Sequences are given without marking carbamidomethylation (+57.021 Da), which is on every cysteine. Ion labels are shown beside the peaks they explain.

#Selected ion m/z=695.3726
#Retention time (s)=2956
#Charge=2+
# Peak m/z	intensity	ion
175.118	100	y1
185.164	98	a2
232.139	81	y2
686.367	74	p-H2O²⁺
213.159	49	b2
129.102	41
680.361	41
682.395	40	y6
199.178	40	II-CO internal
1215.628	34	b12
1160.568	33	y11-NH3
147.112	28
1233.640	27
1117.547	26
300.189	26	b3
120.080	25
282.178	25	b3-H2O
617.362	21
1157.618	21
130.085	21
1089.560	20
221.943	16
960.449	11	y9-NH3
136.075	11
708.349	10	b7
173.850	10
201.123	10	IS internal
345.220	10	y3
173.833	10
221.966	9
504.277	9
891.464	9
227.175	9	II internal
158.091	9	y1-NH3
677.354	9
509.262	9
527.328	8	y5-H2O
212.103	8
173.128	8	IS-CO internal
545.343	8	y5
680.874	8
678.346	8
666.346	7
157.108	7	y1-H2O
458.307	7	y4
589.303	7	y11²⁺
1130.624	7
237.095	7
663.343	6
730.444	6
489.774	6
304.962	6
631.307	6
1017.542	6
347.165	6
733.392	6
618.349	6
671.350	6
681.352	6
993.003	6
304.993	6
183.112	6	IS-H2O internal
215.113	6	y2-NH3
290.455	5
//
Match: VISLSGEHSIIGR + a sodium ion in place of a proton (+21.982 Da) (site open) - 0.90
Protein match: Superoxide dismutase [Cu-Zn] (Sod1, P08228) | Protein positions: 104-116 | Organism: Mus musculus | Neutral mass: 1388.731 Da

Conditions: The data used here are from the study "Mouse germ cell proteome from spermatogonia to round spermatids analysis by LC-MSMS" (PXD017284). The biological material was derived from Mus musculus. Conditions of this sample: material: male germ cells; fraction: fraction 4. The protease used was trypsin. How were the spectra acquired? On Q Exactive HF, using HCD.